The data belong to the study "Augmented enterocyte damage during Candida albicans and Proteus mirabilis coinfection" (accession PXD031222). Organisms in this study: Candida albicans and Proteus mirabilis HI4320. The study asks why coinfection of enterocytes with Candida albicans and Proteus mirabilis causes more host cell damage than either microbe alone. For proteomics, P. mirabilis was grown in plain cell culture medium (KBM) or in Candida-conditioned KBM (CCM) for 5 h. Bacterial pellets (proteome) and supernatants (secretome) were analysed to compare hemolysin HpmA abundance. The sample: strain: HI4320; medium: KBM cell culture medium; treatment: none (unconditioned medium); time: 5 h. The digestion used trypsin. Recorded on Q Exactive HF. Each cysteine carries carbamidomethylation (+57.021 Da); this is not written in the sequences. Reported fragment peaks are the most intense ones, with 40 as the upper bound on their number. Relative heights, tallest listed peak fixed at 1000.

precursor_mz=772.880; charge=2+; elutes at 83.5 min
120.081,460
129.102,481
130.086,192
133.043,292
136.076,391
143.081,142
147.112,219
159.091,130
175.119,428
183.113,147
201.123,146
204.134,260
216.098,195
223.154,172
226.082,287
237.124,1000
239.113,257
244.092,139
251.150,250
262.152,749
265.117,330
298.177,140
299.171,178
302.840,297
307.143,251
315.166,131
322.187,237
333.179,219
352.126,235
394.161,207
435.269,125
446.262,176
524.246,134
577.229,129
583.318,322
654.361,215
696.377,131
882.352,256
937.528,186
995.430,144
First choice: ENCGFGLIAHIEGK
Confidence: 99%
Runners-up: nothing close
Mods: only the fixed ones; Intensity explained: 38%; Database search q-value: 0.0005; Taxon: Proteus mirabilis; Observed mass: 1543.745 Da; Order not shown by the fragments: E1-N2, C3-I8
Fragment annotation:
120.081,F immonium
129.102,y1-H2O
130.086,y1-NH3
133.043,C(cam) immonium
147.112,y1
204.134,y2
216.098,a2
226.082,b2-H2O
244.092,b2
315.166,y3-H2O
322.187,internal-IAH
333.179,y3
435.269,internal-LIAH
446.262,y4
583.318,y5
654.361,y6